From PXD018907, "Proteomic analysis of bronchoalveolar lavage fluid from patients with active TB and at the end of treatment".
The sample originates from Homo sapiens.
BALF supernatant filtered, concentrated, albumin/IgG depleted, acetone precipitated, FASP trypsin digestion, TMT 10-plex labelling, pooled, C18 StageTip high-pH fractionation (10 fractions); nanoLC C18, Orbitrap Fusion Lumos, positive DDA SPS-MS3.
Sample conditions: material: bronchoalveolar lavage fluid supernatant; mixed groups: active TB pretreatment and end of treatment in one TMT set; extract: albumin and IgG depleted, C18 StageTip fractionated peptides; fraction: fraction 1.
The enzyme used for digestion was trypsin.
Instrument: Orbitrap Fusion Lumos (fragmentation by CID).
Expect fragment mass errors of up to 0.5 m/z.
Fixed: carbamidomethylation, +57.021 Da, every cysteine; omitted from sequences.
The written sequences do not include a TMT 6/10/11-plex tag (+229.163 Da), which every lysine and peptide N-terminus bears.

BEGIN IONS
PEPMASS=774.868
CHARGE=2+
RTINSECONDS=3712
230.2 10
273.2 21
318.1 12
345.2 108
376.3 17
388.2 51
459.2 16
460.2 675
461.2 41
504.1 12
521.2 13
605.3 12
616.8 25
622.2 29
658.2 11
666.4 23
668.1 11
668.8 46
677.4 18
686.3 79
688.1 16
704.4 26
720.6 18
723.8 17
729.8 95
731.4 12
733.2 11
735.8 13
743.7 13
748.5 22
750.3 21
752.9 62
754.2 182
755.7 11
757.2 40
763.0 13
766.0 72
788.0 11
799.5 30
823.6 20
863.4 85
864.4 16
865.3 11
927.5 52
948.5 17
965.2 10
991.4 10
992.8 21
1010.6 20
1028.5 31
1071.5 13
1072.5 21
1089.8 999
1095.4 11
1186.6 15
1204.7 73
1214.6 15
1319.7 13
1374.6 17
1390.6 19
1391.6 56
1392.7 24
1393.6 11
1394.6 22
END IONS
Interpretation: DDPELQTWCR
P(correct): 0.99
Modified residues: only the fixed ones
Molecular formula: C63[13C]4H102N17[15N]O22S
Calculated monoisotopic mass: 1547.7241 Da
Matched intensity: 67%
Cleavages seen: 6 of 9
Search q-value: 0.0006
Species: Homo sapiens
Precursor neutral mass: 1547.721 Da
Annotated peaks:
b1	345.2
b2	460.2
b2 iso1	461.2
y4	622.2
b4	686.3
y5	750.3
precursor-H2O²⁺	766.0
b5	799.5
y6	863.4
y6 iso1	864.4
b6	927.5
b7-H2O	1010.6
b7	1028.5
y8-NH3	1072.5
y8	1089.8
y9	1204.7